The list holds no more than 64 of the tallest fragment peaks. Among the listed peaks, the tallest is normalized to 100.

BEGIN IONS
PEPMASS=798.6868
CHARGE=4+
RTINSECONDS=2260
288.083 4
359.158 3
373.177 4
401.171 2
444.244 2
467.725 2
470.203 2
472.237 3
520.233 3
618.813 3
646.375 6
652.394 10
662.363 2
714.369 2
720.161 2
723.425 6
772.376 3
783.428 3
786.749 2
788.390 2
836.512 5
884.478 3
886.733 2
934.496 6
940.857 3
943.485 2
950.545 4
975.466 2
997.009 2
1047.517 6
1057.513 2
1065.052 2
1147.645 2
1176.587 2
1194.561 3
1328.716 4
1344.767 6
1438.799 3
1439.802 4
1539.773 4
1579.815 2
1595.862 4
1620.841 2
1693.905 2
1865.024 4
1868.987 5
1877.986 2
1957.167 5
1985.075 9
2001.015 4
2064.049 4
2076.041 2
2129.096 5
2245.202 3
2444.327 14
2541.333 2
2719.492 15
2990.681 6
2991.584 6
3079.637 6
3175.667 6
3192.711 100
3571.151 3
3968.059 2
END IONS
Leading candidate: LSDGVFKPDTFHGLKNLMQLNLAHNILR, 90%
Modified residues: none
Calculated monoisotopic mass: 3190.7074 Da
Mass error: +3.4 ppm
Backbone bonds with an ion: 11 of 27
Protein: Prolargin (PRELP, P51888)
Position in protein: 207-234
Species: Homo sapiens
Neutral mass: 3190.718 Da
Ion assignments:
652.394	y5
2991.584	y26
723.425	y6
836.512	y7
2129.096	b19
373.177	b4
2001.015	b18
950.545	y8
472.237	b5
1438.799	y25(2+)
783.428	y20(3+)
444.244	a5
1065.052	b19(2+)

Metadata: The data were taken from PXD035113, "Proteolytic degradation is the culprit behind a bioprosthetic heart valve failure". The biological material was derived from Homo sapiens. enzyme=trypsin. Data were collected on maXis.